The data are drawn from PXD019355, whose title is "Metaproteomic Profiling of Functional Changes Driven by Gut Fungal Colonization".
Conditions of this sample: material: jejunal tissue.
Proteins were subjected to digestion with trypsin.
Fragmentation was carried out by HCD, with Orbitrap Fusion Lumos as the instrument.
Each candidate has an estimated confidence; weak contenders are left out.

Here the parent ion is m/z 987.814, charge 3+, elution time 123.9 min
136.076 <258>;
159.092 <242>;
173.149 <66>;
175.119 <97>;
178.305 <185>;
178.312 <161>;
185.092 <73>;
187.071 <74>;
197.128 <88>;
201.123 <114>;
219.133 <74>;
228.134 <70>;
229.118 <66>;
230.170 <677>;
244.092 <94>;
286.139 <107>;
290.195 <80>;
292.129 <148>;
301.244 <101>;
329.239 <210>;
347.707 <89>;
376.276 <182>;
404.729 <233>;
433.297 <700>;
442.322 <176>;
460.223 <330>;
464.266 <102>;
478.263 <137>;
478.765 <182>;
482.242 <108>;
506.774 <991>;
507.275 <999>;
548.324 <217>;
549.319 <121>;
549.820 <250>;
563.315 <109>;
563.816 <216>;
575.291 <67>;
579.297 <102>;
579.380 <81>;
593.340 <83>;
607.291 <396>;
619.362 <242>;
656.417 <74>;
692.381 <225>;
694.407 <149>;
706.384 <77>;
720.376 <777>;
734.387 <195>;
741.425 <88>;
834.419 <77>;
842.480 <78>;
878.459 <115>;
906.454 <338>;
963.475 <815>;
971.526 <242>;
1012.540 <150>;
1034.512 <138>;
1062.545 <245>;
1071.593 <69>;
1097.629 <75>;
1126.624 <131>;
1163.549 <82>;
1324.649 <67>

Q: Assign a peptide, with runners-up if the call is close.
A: (+229.16)-DDFLWGVSSSAYQIEGGWDADGK(+229.16)
Estimated confidence: confident
Next best: none close

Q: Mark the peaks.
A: b6+ 963.475, b4+ 720.376, y2+ 433.297, whole tag 230.170, b3+ 607.291, b5+ 906.454, b2+ 460.223, imm(Y) 136.076, b7+ 1062.545, imm(W) 159.092, y4+ 619.362, a4+ 692.381, y3+ 548.324, y5+ 734.387, y1+ 376.276, y8+ 1034.512, a5+ 878.459, a3+ 579.297, EGG internal 244.092, y9+ 1163.549

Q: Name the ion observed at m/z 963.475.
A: The ion b6+ gives the peak at m/z 963.475; it corresponds to the first 6 residues (DDFLWG), charge 1+.